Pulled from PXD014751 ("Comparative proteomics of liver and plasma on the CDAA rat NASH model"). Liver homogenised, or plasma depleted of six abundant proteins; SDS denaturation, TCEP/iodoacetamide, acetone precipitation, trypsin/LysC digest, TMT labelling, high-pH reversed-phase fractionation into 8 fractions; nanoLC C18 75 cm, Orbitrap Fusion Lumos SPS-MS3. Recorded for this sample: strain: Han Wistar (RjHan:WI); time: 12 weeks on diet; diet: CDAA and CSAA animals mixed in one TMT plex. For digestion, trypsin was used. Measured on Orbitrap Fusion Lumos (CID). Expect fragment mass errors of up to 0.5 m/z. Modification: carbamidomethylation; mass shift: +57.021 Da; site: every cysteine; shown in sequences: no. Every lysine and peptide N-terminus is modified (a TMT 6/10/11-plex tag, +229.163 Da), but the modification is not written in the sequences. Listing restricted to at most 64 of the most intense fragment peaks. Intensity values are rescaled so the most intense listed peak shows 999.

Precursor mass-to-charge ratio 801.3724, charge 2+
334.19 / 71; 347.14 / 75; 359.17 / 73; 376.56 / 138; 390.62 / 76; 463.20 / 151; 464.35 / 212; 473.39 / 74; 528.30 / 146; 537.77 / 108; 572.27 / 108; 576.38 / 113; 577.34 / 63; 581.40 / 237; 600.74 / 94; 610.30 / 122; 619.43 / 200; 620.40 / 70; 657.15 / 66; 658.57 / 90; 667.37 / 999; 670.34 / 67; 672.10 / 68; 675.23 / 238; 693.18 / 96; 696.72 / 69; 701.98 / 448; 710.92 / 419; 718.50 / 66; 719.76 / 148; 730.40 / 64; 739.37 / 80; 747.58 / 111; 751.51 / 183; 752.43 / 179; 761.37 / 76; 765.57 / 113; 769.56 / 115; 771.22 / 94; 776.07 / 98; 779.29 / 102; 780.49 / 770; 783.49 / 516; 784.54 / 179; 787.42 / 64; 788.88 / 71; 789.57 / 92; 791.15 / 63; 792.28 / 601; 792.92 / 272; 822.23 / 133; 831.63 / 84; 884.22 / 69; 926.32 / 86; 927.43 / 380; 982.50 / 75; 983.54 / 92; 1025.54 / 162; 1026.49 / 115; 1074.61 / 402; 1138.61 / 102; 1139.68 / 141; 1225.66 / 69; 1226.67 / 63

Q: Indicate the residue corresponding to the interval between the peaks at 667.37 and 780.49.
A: The interval measures 113.12 and matches leucine or isoleucine (L/I), residue mass 113.08.

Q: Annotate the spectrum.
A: 359.17 is b1, 464.35 is b6(2+), 473.39 is b2, 528.30 is y5, 581.40 is b8(2+), 610.30 is b3, 657.15 is y6-18, 667.37 is b4, 675.23 is y6, 710.92 is b11(2+), 780.49 is b5, 792.28 is prec-18(2+), 822.23 is y7, 927.43 is b6, 1074.61 is b7, 1225.66 is y11-18, 1226.67 is y11-18 iso1

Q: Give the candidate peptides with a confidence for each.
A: ENHGIFFSGDSY [high]

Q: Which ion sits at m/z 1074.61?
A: Peak at m/z 1074.61, assigned b7: the first 7 residues (ENHGIFF), charge 1+.

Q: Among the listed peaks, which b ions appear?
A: b1, b2, b3, b4, b5, b6, b7, b8 and b11.